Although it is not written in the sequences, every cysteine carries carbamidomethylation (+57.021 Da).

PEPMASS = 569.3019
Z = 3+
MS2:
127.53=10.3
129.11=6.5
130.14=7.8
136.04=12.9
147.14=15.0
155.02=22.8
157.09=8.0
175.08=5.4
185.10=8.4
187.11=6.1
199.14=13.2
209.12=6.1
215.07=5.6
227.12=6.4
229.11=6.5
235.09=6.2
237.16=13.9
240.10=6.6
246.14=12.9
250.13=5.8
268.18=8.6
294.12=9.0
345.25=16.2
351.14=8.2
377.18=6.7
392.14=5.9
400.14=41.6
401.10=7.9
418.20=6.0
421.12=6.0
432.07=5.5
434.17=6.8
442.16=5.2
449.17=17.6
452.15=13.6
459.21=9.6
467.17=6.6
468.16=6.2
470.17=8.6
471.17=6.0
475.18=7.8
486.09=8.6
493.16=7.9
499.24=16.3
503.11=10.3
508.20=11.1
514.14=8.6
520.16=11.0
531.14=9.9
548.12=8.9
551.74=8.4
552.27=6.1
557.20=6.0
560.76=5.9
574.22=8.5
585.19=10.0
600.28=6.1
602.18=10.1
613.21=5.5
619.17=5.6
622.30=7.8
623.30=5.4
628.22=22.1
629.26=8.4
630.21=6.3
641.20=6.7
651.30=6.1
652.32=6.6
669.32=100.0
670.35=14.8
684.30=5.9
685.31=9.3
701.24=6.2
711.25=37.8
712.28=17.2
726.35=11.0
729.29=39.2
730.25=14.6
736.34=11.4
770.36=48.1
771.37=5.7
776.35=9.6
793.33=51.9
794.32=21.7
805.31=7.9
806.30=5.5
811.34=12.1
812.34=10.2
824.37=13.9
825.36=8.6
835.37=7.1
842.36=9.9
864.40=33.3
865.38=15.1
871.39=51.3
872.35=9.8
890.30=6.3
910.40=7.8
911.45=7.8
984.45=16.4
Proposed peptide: YVHVETLAGNNYVVK
Confidence: very strong, 99%
Lower-ranked matches: none found
Chemical formula: C78H120N20O23 | Theoretical neutral mass: 1704.8835 Da | Precursor mass error: +0.2 ppm | Backbone bonds with an ion: 12 of 14 | From protein: (2Fe-2S) ferredoxin domain-containing protein (Tery_4280, Q10WU7) | Position in protein: 29-43 | Protein's organism: Trichodesmium erythraeum | Order not shown by the fragments: Y1-H3
Identified fragments: {"136.04": "imm(Y)", "147.14": "y1", "229.11": "y2-NH3", "235.09": "a2", "246.14": "y2", "250.13": "b4²⁺", "345.25": "y3", "400.14": "b3", "401.10": "b3 iso1", "499.24": "b4", "508.20": "y4", "622.30": "y5", "628.22": "b5", "629.26": "b5 iso1", "711.25": "b6-H2O", "712.28": "b6-H2O iso1", "729.29": "b6", "730.25": "b6 iso1", "736.34": "y6", "776.35": "y7-NH3", "793.33": "y7", "794.32": "y7 iso1", "824.37": "b7-H2O", "825.36": "b7-H2O iso1", "842.36": "b7", "864.40": "y8", "865.38": "y8 iso1"}

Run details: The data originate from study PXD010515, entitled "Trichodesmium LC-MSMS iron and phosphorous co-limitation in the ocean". Species sampled: Trichodesmium erythraeum IMS101. The sample: strain: IMS101. The proteins had been digested by trypsin. Data acquired on Orbitrap Fusion. Expect fragment mass errors of up to 0.5 m/z.